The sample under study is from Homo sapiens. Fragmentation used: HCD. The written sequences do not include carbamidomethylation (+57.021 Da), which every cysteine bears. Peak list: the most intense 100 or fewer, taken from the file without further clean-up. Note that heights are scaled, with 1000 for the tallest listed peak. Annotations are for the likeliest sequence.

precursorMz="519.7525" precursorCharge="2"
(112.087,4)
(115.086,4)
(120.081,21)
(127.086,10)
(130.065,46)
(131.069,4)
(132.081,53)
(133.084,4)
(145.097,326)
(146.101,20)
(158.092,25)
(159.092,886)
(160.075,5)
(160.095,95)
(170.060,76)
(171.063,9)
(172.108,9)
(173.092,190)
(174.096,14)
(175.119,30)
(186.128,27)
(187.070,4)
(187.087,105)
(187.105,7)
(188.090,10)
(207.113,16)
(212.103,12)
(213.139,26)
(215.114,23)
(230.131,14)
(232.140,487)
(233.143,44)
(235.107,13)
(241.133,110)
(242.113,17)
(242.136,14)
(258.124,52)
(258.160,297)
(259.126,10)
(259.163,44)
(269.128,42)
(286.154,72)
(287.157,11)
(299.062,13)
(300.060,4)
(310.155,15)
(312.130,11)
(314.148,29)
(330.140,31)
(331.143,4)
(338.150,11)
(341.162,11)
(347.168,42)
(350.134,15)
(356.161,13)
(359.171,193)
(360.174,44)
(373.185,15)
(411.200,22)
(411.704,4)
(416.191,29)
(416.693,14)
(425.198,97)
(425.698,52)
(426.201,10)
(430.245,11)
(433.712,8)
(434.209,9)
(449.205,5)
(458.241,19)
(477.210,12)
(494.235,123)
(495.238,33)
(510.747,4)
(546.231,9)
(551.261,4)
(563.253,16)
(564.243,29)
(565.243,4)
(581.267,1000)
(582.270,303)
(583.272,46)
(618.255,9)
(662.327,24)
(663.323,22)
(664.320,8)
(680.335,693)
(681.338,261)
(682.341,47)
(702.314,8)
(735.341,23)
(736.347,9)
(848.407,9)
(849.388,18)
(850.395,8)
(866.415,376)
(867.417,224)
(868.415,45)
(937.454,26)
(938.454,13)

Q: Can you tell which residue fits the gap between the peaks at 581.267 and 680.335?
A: A difference of 99.068 is observed; it matches valine (V), residue mass 99.068.

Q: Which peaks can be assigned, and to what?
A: y1 +R = 175.119, y2 +G = 232.140, y3 +D = 347.168, y4 +F = 494.235, y5 +S = 581.267, y6 +V = 680.335, y7 +W = 866.415, y7^2+ = 433.712, y8 +A = 937.454, b2 +TA = 173.092, b3 +W = 359.171, b4 +V = 458.241, y1-NH3 = 158.092, y2-NH3 = 215.114, y3-NH3 = 330.140, y4-NH3 = 477.210, y5-H2O = 563.253, y5-NH3 = 564.243, y6-H2O = 662.327, y7-H2O = 848.407, y7-NH3 = 849.388, y7-NH3^2+ = 425.198, b3-H2O = 341.162, a2 = 145.097, a4 = 430.245, parent-H2O^2+ = 510.747, int(VS) = 187.105, int(SF-CO) = 207.113, int(SF) = 235.107, int(AW) = 258.124, int(WV-CO) = 258.160, int(WV) = 286.154, int(SFD) = 350.134, int(WVS) = 373.185, int(VSFD) = 449.205, R-NH3 immonium = 112.087, F immonium = 120.081, W immonium = 159.092, a2 isotope = 146.101, W immonium isotope = 160.095, b2 isotope = 174.096, y2 isotope = 233.143, int(AW) isotope = 259.126, int(WV-CO) isotope = 259.163, int(WV) isotope = 287.157, y3-NH3 isotope = 331.143, b3 isotope = 360.174, y7-NH3^2+ isotope = 425.698, y7-NH3^2+ 2nd isotope = 426.201, y4 isotope = 495.238, y5-NH3 isotope = 565.243, y5 isotope = 582.270, y5 2nd isotope = 583.272, y6 isotope = 681.338, y6 2nd isotope = 682.341, y7-NH3 isotope = 850.395, y7 isotope = 867.417, y7 2nd isotope = 868.415, y8 isotope = 938.454

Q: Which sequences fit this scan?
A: TAWVSFDGR, probability 0.99

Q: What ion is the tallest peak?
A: The signal at m/z 581.267 is annotated y5: the last 5 residues (SFDGR), charge 1+.